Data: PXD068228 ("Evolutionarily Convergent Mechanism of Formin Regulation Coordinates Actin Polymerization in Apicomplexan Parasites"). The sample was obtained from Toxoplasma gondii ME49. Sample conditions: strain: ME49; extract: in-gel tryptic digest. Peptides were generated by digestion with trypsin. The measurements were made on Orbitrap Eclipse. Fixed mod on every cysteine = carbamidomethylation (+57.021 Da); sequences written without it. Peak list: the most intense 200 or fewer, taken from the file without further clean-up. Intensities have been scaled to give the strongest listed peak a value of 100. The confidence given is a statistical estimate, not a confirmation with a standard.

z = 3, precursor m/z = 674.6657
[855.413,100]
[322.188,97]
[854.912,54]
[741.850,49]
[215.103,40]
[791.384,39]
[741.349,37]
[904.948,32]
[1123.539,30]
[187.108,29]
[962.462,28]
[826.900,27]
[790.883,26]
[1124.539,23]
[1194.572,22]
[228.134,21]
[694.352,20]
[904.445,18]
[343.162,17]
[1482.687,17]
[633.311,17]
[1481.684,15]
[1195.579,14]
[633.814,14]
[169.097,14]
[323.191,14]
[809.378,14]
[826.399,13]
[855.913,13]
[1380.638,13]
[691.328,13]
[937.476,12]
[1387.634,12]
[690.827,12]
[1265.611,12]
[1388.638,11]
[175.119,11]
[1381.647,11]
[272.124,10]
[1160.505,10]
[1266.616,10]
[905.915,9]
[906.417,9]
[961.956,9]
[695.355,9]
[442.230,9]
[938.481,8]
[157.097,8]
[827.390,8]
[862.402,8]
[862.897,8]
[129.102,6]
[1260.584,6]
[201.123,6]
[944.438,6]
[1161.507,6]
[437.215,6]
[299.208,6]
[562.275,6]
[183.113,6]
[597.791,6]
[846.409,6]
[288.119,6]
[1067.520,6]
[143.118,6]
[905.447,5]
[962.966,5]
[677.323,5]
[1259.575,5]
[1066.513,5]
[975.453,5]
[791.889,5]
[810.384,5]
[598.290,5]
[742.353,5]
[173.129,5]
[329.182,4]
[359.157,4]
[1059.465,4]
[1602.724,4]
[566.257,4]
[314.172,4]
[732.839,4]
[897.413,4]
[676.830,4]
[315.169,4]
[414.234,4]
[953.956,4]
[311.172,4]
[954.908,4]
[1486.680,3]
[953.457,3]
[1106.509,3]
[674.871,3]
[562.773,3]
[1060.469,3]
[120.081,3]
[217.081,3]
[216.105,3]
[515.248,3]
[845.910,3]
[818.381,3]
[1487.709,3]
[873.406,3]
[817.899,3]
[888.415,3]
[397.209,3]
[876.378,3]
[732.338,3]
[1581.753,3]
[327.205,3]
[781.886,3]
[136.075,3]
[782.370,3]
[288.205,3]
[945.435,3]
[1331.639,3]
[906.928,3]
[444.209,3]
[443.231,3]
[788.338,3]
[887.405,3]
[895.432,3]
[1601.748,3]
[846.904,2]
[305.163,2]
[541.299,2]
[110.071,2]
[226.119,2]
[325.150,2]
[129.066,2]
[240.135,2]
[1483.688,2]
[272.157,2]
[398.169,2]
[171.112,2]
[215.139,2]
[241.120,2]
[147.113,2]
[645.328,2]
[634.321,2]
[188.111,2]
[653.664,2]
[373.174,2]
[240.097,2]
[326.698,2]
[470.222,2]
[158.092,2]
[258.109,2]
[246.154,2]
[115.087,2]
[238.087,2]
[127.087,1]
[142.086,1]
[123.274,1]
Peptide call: VDVGAVTDAAGEKDKEDFR
Confidence: high
Competing matches: n/a
PTMs: none | Elemental formula: C85H136N24O33 | Calculated mass: 2020.9702 Da | Precursor mass error: +2.5 ppm | Backbone bonds with an ion: 18 of 18 | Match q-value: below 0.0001
Peak annotations: imm. F (120.081) | internal GA (129.066) | internal VG-CO (129.102) | internal AV-CO (143.118) | internal VG (157.097) | y1-NH3 (158.092) | internal AV (171.112) | internal VT-CO (173.129) | y1 (175.119) | internal VT-H2O (183.113) | a2 (187.108) | a2 13C (188.111) | internal VT (201.123) | b2 (215.103) | b2 13C (216.105) | internal TD (217.081) | internal VGA (228.134) | internal DAA (258.109) | internal DVG (272.124) | internal TDA (288.119) | y2-NH3 (305.163) | b3 (314.172) | internal GEK (315.169) | y2 (322.188) | y2 13C (323.191) | internal VGAV (327.205) | internal GAVT (329.182) | internal DVGA (343.162) | internal TDAA (359.157) | internal EKD (373.174) | a5 (414.234) | y3 (437.215) | b5 (442.230) | b5 13C (443.231) | b6 (541.299) | y9^2+ (562.275) | y9^2+ 13C (562.773) | y4 (566.257) | y10^2+ (597.791) | y10^2+ 13C (598.290) | y11^2+ (633.311) | y11^2+ 13C (633.814) | y11^2+ 13C2 (634.321) | y5-NH3 (677.323) | y12^2+ (690.827) | y12^2+ 13C (691.328) | y5 (694.352) | y5 13C (695.355) | y13-H2O^2+ (732.338) | y13-NH3^2+ (732.839) | y13^2+ (741.349) | y13^2+ 13C (741.850) | y13^2+ 13C2 (742.353) | y14-NH3^2+ (782.370) | y14^2+ (790.883) | y14^2+ 13C (791.384) | y14^2+ 13C2 (791.889) | y6 (809.378) | y6 13C (810.384) | y15^2+ (826.399) | y16-H2O^2+ (845.910) | y16-H2O^2+ 13C (846.409) | y16-H2O^2+ 13C2 (846.904) | y16^2+ (854.912) | y16^2+ 13C (855.413) | y16^2+ 13C2 (855.913) | y17-H2O^2+ (895.432) | y17^2+ (904.445) | y17^2+ 13C (904.948) | y17^2+ 13C2 (905.447) | y7 (937.476) | y7 13C (938.481) | y18^2+ (961.956) | y8 (1066.513) | y8 13C (1067.520) | y9-NH3 (1106.509) | y9 (1123.539) | y9 13C (1124.539) | y10 (1194.572) | y10 13C (1195.579) | y11 (1265.611) | y11 13C (1266.616) | y12 (1380.638) | y12 13C (1381.647) | y13 (1481.684) | y13 13C (1482.687) | y13 13C2 (1483.688)